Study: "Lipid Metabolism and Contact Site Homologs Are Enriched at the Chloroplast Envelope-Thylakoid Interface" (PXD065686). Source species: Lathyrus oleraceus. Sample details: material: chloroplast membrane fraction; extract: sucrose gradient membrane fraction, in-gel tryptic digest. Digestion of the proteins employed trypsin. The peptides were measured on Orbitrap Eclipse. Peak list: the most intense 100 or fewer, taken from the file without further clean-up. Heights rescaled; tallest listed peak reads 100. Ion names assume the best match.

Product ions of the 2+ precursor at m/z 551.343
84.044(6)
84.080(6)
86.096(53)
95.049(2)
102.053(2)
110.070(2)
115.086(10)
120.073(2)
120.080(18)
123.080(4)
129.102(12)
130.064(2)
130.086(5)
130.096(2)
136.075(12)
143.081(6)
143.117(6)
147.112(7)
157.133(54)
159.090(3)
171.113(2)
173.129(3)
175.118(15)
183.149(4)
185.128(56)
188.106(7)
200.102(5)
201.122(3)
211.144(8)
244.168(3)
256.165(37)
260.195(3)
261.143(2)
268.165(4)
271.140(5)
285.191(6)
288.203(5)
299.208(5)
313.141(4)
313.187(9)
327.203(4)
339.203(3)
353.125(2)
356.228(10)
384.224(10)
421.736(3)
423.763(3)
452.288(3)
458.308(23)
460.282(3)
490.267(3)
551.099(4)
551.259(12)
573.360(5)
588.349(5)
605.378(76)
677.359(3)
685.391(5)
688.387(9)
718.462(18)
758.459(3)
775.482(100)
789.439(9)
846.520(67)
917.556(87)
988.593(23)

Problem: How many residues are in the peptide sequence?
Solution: Its length is 11 residues.

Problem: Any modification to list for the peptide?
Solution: Negative.

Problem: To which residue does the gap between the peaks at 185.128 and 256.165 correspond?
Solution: The interval measures 71.037 and matches alanine (A), residue mass 71.037.

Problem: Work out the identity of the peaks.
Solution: 175.118 y1+ +R, 288.203 y2+ +L, 458.308 y4+ +GI, 605.378 y5+ +F, 718.462 y6+ +I, 775.482 y7+ +G, 846.520 y8+ +A, 423.763 y8++, 917.556 y9+ +A, 988.593 y10+ +A, 185.128 b2+ +LA, 256.165 b3+ +A, 327.203 b4+ +A, 384.224 b5+ +G, 588.349 y5-NH3+, 758.459 y7-NH3+, 157.133 a2+, 299.208 a4+, 356.228 a5+, 115.086 internal-AA-CO, 143.081 internal-AA, 143.117 internal-GI-CO, 171.113 internal-GI, 200.102 internal-AAG, 271.140 internal-AAAG, 313.187 internal-AAGI, 86.096 Imm-L/I, 120.080 Imm-F

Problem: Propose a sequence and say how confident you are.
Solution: {"LAAAGIFGILR": "99%"}